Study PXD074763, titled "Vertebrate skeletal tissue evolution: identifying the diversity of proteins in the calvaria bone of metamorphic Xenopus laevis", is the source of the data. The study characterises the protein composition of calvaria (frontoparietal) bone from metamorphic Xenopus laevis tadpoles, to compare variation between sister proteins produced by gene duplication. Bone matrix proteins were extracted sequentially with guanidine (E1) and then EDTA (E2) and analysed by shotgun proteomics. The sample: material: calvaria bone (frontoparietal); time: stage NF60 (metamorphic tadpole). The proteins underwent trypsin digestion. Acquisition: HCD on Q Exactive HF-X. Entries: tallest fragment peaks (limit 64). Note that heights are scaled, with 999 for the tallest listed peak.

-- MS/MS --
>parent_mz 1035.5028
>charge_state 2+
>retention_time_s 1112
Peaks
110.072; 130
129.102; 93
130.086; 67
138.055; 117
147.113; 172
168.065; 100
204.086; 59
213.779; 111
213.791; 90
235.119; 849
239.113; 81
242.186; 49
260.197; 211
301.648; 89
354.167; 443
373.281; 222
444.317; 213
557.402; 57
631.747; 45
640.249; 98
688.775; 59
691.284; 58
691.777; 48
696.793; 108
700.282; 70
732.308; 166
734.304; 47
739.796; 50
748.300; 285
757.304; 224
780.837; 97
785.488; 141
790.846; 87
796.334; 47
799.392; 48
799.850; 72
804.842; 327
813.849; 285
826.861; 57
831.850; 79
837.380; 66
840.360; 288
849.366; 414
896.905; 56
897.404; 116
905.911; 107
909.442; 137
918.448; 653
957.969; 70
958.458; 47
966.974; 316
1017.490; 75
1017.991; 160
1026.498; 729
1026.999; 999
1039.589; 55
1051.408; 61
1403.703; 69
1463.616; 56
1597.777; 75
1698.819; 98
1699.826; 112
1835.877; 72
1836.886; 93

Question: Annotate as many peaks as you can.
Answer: 147.11 (y1 +K), 260.20 (y2 +L), 373.28 (y3 +L), 444.32 (y4 +A), 557.40 (y5 +L), 785.49 (y7 +NN), 1403.70 (y13), 1597.78 (y15 +GH), 799.39 (y15^2), 1698.82 (y16 +T), 1835.88 (y17 +H), 918.45 (y17^2), 966.97 (y18^2 +P), 235.12 (b2 +HP), 700.28 (b13^2), 757.30 (b14^2 +N), 813.85 (b15^2 +L), 849.37 (b16^2 +A), 905.91 (b17^2 +L), 129.10 (y1-18), 130.09 (y1-17), 242.19 (y2-18), 909.44 (y17-18^2), 957.97 (y18-18^2), 958.46 (y18-17^2), 354.17 (b3-18), 691.28 (b13-18^2), 691.78 (b13-17^2), 748.30 (b14-18^2), 804.84 (b15-18^2), 840.36 (b16-18^2), 896.91 (b17-18^2), 1026.50 (p-18^2), 1027.00 (p-17^2), 239.11 (internal-HT), 110.07 (imm(H)), 897.40 (b17-18^2 isotope), 1699.83 (y16 isotope), 1836.89 (y17 isotope)

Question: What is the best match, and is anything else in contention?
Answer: HPHTGHSEETGDNNLALLK [0.99]

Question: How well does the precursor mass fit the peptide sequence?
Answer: The deviation from the calculated m/z of 1035.5036 is -0.8 ppm.

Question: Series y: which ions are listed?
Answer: y1, y2, y3, y4, y5, y7, y13, y15, y16, y17 and y18.